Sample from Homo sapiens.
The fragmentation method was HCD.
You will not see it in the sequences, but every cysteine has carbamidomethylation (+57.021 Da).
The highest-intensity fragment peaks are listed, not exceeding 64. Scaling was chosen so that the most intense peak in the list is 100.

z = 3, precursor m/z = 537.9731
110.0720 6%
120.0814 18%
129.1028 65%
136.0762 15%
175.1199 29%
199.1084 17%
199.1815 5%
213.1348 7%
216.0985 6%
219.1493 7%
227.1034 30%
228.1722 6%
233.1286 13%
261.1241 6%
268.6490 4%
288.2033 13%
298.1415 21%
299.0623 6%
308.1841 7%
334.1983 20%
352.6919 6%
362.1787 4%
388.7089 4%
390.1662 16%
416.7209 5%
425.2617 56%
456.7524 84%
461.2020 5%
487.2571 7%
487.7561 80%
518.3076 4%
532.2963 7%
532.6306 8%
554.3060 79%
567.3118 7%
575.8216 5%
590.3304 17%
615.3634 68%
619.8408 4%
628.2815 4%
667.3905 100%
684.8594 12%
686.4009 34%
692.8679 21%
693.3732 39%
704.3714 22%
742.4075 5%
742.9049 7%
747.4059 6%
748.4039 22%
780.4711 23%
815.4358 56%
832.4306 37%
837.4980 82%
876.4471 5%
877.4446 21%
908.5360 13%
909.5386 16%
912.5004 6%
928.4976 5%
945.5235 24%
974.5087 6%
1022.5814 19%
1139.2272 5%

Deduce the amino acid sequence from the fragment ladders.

Precursor record: m/z 537.9731 | charge 3+ | neutral mass 1610.897 Da.

y ladder as read from the C-terminus, with water plus a proton (19.018) as the base:
y1 175.1199: +156.1021 = R
y2 288.2033: +113.0834 = L/I
y3 425.2617: +137.0584 = H
y4 554.3060: +129.0443 = E
y5 667.3905: +113.0845 = L/I
y6 780.4711: +113.0806 = L/I
y7 837.4980: +57.0269 = G
y8 908.5360: +71.0380 = A
y9 1022.5814: +114.0454 = N
Beyond the last y ion, up to the whole peptide (MH+): 589.32 = an open gap

From the N-terminus, the b series, with one proton (1.007) as its origin:
b2 228.1722: +227.1649 = possibly K + V
b 590.3304: +362.1582 = an open gap
b 704.3714: +114.0410 = N
b 832.4306: +128.0592 = possibly Q, or A + G
b 945.5235: +113.0929 = L/I

Result: [227.1649 Da][362.1582 Da]NAGLLEHLR, incomplete where a mass is shown. Leu and Ile weigh the same, so both are written L.

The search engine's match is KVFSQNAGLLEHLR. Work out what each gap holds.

KV accounts for the 227.1649 gap (calc. 227.163).
FSQ accounts for the 362.1582 gap (calc. 362.159).
Calculated mass 1610.889 Da; observed 1610.897 Da.

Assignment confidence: 99%
Fragment assignments:
y(5) 667.3905
y(7) 837.4980
y(4) 554.3060
y(3) 425.2617
b(8) 832.4306
y(1) 175.1199
b(9) 945.5235
y(6) 780.4711
b(6) 704.3714
y(12)²⁺ 692.8679
y(5)²⁺ 334.1983
y(9) 1022.5814
F immonium 120.0814
b(5) 590.3304
y(2) 288.2033
y(8) 908.5360
prec-NH3³⁺ 13C 532.6306
y(13)²⁺ 13C 742.9049
y(10)-NH3²⁺ 567.3118
y(3)²⁺ 213.1348
prec-NH3³⁺ 532.2963
internal-SQ 216.0985
b(2) 228.1722
b(6)²⁺ 352.6919
H immonium 110.0720
y(13)²⁺ 742.4075
y(10)²⁺ 575.8216
b(8)²⁺ 416.7209
b(9)-NH3 928.4976
y(4)-H2O²⁺ 268.6490